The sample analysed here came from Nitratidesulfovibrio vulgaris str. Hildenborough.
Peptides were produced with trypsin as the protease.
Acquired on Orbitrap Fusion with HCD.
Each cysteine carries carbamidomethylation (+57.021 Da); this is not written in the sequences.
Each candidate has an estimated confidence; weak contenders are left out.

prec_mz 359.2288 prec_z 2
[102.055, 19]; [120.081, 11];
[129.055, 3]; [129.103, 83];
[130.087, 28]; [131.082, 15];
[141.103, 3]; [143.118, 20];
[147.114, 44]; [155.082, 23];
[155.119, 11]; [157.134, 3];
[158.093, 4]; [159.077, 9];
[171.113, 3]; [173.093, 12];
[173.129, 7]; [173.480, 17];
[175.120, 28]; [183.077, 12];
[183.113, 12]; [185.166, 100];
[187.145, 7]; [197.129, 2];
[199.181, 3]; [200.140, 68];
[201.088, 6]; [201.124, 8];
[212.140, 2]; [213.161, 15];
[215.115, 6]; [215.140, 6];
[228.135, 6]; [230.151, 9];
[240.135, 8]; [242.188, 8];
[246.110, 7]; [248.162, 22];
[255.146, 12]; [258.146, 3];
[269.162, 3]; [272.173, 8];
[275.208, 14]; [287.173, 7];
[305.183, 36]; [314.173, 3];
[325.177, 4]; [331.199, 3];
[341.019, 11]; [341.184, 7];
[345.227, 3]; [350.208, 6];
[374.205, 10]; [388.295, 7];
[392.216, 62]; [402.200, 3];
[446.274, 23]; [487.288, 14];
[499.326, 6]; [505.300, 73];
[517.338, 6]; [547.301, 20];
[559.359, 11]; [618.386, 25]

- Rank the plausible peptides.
  - VILSGTK	secure

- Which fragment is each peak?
  y1-H2O	129.103
y1-NH3	130.087
internal GT-CO	131.082
y1	147.114
internal GT	159.077
internal LS-CO	173.129
internal LS-H2O	183.113
a2	185.166
internal LS	201.124
b2	213.161
y2-H2O	230.151
internal LSG-H2O	240.135
internal SGT	246.110
y2	248.162
internal LSG	258.146
y3-H2O	287.173
y3	305.183
y4-H2O	374.205
y4	392.216
y5-H2O	487.288
y5	505.300
y6	618.386

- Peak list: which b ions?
  b2.